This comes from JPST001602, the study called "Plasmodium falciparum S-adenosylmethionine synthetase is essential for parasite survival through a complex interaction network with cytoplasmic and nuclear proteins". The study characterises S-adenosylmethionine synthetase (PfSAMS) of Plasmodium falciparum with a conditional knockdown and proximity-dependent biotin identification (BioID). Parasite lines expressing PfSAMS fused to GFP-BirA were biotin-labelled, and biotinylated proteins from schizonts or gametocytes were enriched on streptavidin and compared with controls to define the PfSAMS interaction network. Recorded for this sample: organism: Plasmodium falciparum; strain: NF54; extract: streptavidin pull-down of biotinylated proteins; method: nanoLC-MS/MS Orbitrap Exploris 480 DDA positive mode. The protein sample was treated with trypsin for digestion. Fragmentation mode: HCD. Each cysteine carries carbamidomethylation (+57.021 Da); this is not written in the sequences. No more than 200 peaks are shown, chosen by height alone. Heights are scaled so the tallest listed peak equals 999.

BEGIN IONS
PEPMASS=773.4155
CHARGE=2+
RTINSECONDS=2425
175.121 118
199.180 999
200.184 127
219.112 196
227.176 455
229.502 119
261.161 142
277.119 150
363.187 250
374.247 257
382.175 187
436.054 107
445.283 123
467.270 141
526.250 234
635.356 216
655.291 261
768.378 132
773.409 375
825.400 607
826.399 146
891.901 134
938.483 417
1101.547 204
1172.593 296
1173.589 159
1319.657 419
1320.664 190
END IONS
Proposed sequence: LIFAYLGIEYTDK - high
Calculated monoisotopic mass: 1544.8126 Da
Precursor mass error: +2.5 ppm
Fragment matches:
199.180	a_2
200.184	a_2 isotope
219.112	internal-FA
227.176	b_2
261.161	internal-IF
363.187	y_3
374.247	b_3
382.175	internal-FAY
445.283	b_4
526.250	y_4
655.291	y_5
768.378	y_6
825.400	y_7
826.399	y_7 isotope
938.483	y_8
1101.547	y_9
1172.593	y_10
1173.589	y_10 isotope
1319.657	y_11
1320.664	y_11 isotope